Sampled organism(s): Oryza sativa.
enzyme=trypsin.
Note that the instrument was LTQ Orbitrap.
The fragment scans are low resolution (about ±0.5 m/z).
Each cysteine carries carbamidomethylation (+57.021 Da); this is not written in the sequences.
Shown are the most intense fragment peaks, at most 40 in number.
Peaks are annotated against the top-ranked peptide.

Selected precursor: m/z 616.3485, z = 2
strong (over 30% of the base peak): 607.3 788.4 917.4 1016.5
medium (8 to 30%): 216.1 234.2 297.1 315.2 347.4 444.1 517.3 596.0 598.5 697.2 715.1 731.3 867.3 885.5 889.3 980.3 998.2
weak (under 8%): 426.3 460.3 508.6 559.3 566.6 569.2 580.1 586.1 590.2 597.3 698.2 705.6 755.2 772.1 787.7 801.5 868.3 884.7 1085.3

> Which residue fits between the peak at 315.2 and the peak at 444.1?
Subtraction gives 128.9, which matches the residue mass of glutamate (E) (129.0).

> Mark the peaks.
y2+ +SK (234.2), y3+ +I (347.4), y4+ +I (460.3), y5+ +G (517.3), y7+ +IT (731.3), y8+ +G (788.4), y9+ +E (917.4), y10+ +V (1016.5), y11++ +T (559.3), b2+ +NT (216.1), b3+ +V (315.2), b4+ +E (444.1), b7+ +GIT (715.1), b8+ +G (772.1), b9+ +I (885.5), b11+ +IS (1085.3), b3-H2O+ (297.1), b4-H2O+ (426.3), b6-NH3+ (597.3), b7-H2O+ (697.2), b8-NH3+ (755.2), b9-H2O+ (867.3), b10-H2O+ (980.3), parent-H2O++ (607.3)

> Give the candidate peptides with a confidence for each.
NTVEGITGIISK
Est. probability: 0.99

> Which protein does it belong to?
Ketol-acid reductoisomerase, chloroplastic (Os05g0573700, Q65XK0), residues 333 to 344 (not unique: other genes encoding it, 1).

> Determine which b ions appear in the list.
b2, b3, b4, b7, b8, b9 and b11.